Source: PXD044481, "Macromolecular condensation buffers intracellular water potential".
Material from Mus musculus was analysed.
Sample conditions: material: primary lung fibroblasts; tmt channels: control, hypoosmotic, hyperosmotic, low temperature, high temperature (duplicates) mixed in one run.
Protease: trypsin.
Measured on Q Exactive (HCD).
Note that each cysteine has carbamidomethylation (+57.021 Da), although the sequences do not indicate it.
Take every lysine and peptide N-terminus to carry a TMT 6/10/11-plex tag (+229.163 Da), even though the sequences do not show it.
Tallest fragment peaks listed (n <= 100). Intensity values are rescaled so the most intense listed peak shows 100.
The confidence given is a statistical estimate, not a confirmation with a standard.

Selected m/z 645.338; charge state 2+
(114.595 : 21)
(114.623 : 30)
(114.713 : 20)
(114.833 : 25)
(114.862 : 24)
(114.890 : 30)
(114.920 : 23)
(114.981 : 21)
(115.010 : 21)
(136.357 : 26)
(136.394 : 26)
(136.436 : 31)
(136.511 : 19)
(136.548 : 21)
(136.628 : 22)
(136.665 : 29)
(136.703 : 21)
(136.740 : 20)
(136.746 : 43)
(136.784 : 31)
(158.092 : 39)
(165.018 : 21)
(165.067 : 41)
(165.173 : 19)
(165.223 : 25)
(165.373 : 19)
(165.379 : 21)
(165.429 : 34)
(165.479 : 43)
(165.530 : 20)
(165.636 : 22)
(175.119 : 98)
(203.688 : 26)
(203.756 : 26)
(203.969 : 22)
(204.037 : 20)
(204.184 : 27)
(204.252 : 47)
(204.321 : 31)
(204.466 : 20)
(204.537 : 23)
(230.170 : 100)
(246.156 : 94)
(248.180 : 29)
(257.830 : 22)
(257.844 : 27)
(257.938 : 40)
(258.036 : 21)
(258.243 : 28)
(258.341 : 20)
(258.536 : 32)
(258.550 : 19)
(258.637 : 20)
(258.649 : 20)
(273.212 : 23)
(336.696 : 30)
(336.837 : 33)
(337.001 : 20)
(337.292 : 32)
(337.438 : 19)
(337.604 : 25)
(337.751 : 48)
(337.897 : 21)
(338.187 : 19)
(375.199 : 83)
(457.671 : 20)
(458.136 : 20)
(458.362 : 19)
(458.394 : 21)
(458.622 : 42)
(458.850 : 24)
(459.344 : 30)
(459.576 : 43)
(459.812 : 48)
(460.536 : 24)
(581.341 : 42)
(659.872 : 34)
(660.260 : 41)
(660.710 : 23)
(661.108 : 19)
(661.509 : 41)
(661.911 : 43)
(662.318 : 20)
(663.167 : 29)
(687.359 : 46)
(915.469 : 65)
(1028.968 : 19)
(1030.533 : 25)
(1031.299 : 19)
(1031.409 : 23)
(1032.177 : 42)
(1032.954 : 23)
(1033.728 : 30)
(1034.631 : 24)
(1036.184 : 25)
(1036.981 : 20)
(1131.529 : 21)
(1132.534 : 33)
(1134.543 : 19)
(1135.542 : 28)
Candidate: AGGSGGALDEAR, strong, 90%
Modifications: only the fixed ones; Theoretical neutral mass: 1288.6574 Da; Bonds covered: 4 of 11; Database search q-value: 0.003; Observed mass: 1288.661 Da; Stretches of unproven order: A1-A7, L8-D9
Ion assignments:
158.092	y(1)-NH3
175.119	y(1)
230.170	tag ion
246.156	y(2)
273.212	a(1)
375.199	y(3)
687.359	b(7)
915.469	b(9)